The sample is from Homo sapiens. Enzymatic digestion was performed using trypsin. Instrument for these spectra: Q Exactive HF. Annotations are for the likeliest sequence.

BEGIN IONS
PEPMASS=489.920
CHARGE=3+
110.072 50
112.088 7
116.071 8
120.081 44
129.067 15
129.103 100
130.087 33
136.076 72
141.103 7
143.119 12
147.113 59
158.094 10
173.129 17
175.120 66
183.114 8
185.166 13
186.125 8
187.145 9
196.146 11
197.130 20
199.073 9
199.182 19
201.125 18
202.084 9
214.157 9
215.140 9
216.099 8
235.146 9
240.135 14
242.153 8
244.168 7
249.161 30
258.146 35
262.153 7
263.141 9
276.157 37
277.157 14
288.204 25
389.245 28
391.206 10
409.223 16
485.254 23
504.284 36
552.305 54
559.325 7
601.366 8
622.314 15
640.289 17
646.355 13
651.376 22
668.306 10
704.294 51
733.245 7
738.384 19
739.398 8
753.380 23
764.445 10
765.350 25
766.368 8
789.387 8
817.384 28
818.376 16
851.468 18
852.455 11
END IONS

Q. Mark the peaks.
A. 129.10 [y1-H2O], 130.09 [y1-NH3], 136.08 [immonium Y], 147.11 [y1], 258.15 [y2-H2O], 276.16 [y2], 389.25 [y3], 552.31 [y4], 651.38 [y5], 704.29 [b6], 753.38 [b7-CH4SO], 789.39 [a7], 817.38 [b7], 852.46 [b8-CH4SO]

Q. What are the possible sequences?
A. {"KPM(ox)DTDLVYIEK": "confident, 99%"}